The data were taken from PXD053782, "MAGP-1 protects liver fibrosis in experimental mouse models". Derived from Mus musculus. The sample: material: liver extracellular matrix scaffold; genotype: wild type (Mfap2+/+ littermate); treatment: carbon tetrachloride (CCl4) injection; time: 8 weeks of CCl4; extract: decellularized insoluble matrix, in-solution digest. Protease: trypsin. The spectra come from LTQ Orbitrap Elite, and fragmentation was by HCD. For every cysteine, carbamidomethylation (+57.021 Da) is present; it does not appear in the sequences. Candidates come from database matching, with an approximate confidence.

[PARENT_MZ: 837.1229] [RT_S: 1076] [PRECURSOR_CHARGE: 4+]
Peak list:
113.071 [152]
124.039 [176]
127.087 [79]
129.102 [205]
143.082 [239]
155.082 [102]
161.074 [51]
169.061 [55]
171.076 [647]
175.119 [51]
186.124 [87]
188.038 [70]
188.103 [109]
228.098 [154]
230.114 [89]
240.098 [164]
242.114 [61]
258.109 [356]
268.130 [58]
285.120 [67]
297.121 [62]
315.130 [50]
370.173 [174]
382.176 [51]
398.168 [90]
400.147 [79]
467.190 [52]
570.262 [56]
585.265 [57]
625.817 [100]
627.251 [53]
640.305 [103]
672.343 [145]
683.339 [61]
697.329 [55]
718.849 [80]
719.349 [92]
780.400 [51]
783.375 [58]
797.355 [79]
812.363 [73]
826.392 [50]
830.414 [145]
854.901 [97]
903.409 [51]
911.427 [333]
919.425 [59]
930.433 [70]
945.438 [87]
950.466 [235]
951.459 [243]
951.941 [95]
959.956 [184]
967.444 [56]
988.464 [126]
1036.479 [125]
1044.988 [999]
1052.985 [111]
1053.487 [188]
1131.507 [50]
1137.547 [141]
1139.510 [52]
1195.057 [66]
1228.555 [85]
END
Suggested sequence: GMP(ox)GSP(ox)GGP(ox)GNDGKP(ox)GPP(ox)GSQGESGRP(ox)GPP(ox)GPSGPR, probability 0.25
Neutral mass: 3344.462 Da
Matched peaks: a2 = 161.074; y1 = 175.119; internal P(ox)GG = 228.098; internal P(ox)GS-H2O = 240.098; internal GPS = 242.114; internal P(ox)GS = 258.109; internal P(ox)GP = 268.130; internal P(ox)GN = 285.120; internal QGE-H2O = 297.121; internal QGE = 315.130; internal P(ox)GGP(ox)G = 398.168; internal P(ox)GND = 400.147; internal P(ox)GNDGK = 585.265; y13++ = 625.817; y20+++ = 640.305; y15++ = 718.849; y15++ 13C = 719.349; y8 = 780.400; y17++ = 826.392; y18++ = 854.901; y19++ = 911.427; y10 = 950.466; y20++ = 959.956; y31+++ = 967.444; y21++ = 988.464; y22-NH3++ = 1036.479; y22++ = 1044.988; y24++ = 1137.547; y25++ = 1195.057